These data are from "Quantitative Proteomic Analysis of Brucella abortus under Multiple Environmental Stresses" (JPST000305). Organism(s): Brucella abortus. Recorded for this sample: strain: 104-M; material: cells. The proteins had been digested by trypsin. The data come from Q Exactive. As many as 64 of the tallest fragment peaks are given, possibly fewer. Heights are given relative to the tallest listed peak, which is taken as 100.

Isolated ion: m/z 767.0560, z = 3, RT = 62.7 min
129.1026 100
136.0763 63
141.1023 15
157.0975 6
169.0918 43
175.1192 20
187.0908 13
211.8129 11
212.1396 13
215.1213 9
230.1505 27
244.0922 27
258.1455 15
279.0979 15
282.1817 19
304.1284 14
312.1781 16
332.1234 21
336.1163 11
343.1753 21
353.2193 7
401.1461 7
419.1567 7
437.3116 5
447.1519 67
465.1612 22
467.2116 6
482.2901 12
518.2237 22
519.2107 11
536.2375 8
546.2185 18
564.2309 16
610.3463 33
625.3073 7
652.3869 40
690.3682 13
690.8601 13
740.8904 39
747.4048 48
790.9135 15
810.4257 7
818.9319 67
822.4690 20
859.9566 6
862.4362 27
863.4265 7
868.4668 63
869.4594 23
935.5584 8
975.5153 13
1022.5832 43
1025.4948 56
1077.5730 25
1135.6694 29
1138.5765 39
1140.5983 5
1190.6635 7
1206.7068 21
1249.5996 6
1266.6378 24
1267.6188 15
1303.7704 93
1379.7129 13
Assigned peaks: 175.1192 (y1 +R) | 312.1781 (y2 +H) | 610.3463 (y6) | 747.4048 (y7 +H) | 862.4362 (y8 +D) | 1025.4948 (y9 +Y) | 1138.5765 (y10 +L) | 1266.6378 (y11 +Q) | 1379.7129 (y12 +L) | 690.3682 (y12++) | 740.8904 (y13++ +T) | 818.9319 (y15++ +GV) | 868.4668 (y16++ +V) | 975.5153 (y18++ +DV) | 465.1612 (b4) | 564.2309 (b5 +V) | 1249.5996 (y11-NH3) | 625.3073 (y11-NH3++) | 810.4257 (y15-NH3++) | 859.9566 (y16-NH3++) | 332.1234 (b3-H2O) | 447.1519 (b4-H2O) | 546.2185 (b5-H2O) | 536.2375 (a5) | 129.1026 (internal VG-CO) | 157.0975 (internal VG) | 258.1455 (internal GVT) | 279.0979 (internal YD) | 136.0763 (Y immonium)
Candidates, best first:
1. EGYDVVGVTLQLYDHGAAVHR, 0.99
Modified residues: none; Formula: C102H155N29O32; Calculated monoisotopic mass: 2298.1393 Da; Precursor mass error: +3.0 ppm; Matched intensity: 56%; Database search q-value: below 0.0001
Likely co-fragmented peptide: TKPALSLSLFQSLK (2+), giving 230.1505 (b2) | 822.4690 (y7) | 935.5584 (y8) | 1022.5832 (y9) | 1135.6694 (y10) | 1206.7068 (y11) | 1303.7704 (y12)